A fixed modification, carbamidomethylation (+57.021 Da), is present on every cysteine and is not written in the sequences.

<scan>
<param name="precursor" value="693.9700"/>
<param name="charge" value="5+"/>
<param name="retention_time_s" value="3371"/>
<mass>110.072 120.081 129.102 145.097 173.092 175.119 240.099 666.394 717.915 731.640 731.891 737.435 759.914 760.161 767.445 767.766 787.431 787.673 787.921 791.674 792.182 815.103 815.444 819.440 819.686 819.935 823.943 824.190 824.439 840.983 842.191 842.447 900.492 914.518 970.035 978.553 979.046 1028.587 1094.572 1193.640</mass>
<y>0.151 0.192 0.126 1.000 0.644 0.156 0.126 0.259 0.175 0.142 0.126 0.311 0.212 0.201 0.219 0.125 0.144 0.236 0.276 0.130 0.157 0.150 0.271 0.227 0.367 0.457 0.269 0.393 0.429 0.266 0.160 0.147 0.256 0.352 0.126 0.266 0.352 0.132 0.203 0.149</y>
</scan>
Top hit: TAEQINEHVSGPFVQFFVKIVGHYASYIKR picked at isotope +1 [probable, 85%]
Molecular formula: C162H242N42O43
Calculated monoisotopic mass: 3463.8041 Da
From protein: DENN domain-containing protein 2D (DENND2D, Q9H6A0)
Protein positions: 367-396
Precursor neutral mass: 3464.814 Da (M+1 peak)
Stretches of unproven order: T1-A2, E3-V9, S10-V14, K19-I20, G22-H23, S26-K29
Assignments: 110.072 -> imm(H); 120.081 -> imm(F); 145.097 -> a2; 173.092 -> b2; 175.119 -> y1; 666.394 -> y5; 717.915 -> y12²⁺; 737.435 -> y6; 767.445 -> y13²⁺; 815.103 -> y21³⁺; 815.444 -> y21³⁺ 13C; 840.983 -> y14²⁺; 900.492 -> y7; 914.518 -> y15²⁺; 970.035 -> y16-NH3²⁺; 978.553 -> y16²⁺; 979.046 -> y16²⁺ 13C; 1094.572 -> y9; 1193.640 -> y10

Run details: Sample species: Homo sapiens. Proteins were subjected to digestion with trypsin. Fragmentation method: HCD.